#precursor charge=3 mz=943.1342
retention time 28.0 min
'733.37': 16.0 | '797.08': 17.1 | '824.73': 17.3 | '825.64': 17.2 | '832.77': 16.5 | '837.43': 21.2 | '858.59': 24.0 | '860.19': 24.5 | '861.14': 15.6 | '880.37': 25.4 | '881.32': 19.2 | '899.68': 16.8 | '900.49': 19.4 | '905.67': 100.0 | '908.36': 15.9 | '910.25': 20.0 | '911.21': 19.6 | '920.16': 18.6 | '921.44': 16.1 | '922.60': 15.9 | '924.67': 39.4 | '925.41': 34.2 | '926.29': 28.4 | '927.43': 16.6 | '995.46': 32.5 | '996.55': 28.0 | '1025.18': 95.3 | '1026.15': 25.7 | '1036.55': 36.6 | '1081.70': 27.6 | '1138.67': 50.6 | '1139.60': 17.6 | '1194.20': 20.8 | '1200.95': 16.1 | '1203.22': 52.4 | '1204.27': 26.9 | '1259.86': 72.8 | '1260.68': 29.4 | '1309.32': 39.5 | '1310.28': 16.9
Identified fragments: 733.37 [y6], 880.37 [y7], 995.46 [y8], 1025.18 [y18²⁺], 1081.70 [y19²⁺], 1138.67 [y20²⁺], 1203.22 [y21²⁺], 1259.86 [y22²⁺], 1309.32 [y23²⁺]
Possible sequences:
1) IPVIENLGATLDQFDAIDFSDNEIR with a sodium ion in place of a proton (+21.982 Da) (unlocalised), 40%

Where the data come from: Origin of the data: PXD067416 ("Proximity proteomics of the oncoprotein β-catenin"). Sample: Homo sapiens. Experimental condition: strain: HEK293T; material: cells, streptavidin pull-down of biotinylated proteins; treatment: biotin; dose: 50 µM biotin; time: 18 h biotin labelling; medium: DMEM with 10% fetal bovine serum. Enzymatic digestion was performed using trypsin. Acquisition: CID on LTQ Orbitrap Velos. Fragment tolerance: 0.5 m/z.